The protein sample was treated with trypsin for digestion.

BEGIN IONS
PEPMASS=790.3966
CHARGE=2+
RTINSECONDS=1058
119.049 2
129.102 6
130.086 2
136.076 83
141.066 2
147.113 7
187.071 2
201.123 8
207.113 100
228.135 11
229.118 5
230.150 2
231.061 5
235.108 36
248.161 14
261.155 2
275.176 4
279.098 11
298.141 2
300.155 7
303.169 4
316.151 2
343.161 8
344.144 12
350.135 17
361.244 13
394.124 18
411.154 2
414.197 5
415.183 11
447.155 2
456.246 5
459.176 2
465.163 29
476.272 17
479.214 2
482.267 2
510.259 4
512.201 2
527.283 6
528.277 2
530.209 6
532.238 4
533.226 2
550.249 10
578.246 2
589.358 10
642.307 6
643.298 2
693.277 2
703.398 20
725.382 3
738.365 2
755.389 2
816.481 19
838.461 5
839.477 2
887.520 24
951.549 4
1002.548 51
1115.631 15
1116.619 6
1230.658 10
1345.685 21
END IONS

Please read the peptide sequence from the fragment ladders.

Precursor m/z 790.3966 at 2+ works out to 1578.779 Da neutral mass.

y ions in order from the C-terminus, measured from water plus a proton (19.018):
y1 147.113: +128.095 = K
y2 248.161: +101.048 = T
y3 361.244: +113.083 = L/I
y4 476.272: +115.028 = D
y5 589.358: +113.086 = L/I
y6 703.398: +114.040 = N
y7 816.481: +113.083 = L/I
y8 887.520: +71.039 = A
y9 1002.548: +115.028 = D
y10 1115.631: +113.083 = L/I
y11 1230.658: +115.027 = D
y12 1345.685: +115.027 = D
Subtract the last y ion from the whole peptide (MH+): 234.10 = maybe A + Y, or F + S, or H + P; order not shown

b ladder from the N-terminus, baseline proton = 1.007:
b2 235.108: +234.101 = maybe A + Y, or F + S, or H + P; order not shown
b3 350.135: +115.027 = D
b4 465.163: +115.028 = D
b5 578.246: +113.083 = L/I
b6 693.277: +115.031 = D

From these steps alone: (234.101 Da)DDLDALNLDLTK. L is written for L/I.

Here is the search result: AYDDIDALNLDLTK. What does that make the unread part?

- AY: calculated 234.100, observed 234.101
Whole peptide: calculated 1578.778 Da, measured 1578.779.

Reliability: high
Peak annotations: a2 207.113 | imm Y 136.076 | y9 1002.548 | b2 235.108 | b4 465.163 | y8 887.520 | y12 1345.685 | y6 703.398 | y7 816.481 | int YDD 394.124 | y4 476.272 | b3 350.135 | y10 1115.631 | y2 248.161 | y3 361.244 | int DDI 344.144 | int DIDA 415.183 | int YD 279.098 | int LN 228.135 | y11 1230.658 | y5 589.358 | a5 550.249 | int DI-28 201.123 | int NLD 343.161 | y1 147.113 | int IDA 300.155 | y1-18 129.102 | int LNLD 456.246 | int DI 229.118 | int DALN 414.197 | int DD 231.061 | y1-17 130.086 | b5 578.246 | y2-18 230.150 | int DA 187.071 | b6 693.277 | b4-18 447.155 | int DDID 459.176